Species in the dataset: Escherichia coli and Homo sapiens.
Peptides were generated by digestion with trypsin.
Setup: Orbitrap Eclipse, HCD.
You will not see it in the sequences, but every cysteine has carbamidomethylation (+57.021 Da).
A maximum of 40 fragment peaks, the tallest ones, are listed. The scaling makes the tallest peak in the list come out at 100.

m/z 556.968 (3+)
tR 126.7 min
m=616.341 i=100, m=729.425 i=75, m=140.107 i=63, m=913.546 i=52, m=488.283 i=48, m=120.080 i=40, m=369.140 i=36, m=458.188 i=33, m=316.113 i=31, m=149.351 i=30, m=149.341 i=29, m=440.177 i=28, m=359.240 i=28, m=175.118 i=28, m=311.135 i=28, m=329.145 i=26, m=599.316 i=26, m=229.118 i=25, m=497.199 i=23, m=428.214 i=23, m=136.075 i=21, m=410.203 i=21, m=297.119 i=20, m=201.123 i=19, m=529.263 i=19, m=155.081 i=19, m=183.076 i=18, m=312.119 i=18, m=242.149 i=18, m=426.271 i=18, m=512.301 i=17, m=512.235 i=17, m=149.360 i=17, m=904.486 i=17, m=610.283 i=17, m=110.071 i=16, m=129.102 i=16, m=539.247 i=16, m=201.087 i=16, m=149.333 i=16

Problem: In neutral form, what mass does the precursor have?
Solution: With 1.00728 as the proton mass, (m/z − 1.00728) × 3 = 1667.882 Da.

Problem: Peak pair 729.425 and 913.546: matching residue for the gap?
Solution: A gap of 184.121 fits lysine (K) with propionylation, residue mass 184.121.

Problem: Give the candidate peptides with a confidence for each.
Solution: EAEGQLQK[Propionyl]LQEALR
Probability correct: 90%
Next best: none

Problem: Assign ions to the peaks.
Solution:
mz,ion
616.341,y_5
729.425,y_6
913.546,y_7
488.283,y_4
369.140,b_4-H2O
359.240,y_3
175.118,y_1
311.135,internal QEA-H2O
329.145,internal QEA
599.316,y_5-NH3
497.199,b_5-H2O
428.214,internal EGQL
183.076,b_2-H2O
312.119,b_3-H2O
242.149,internal QL
426.271,internal LQK[Propionyl]
512.301,y_8-H2O 2+
610.283,b_6-H2O
201.087,b_2

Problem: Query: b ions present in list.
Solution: b2.

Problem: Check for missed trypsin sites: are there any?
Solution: None.

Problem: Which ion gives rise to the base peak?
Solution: Peak m/z 616.341 -> y_5: the last 5 residues (QEALR), charge 1+.

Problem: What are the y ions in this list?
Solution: y1, y3, y4, y5, y6 and y7.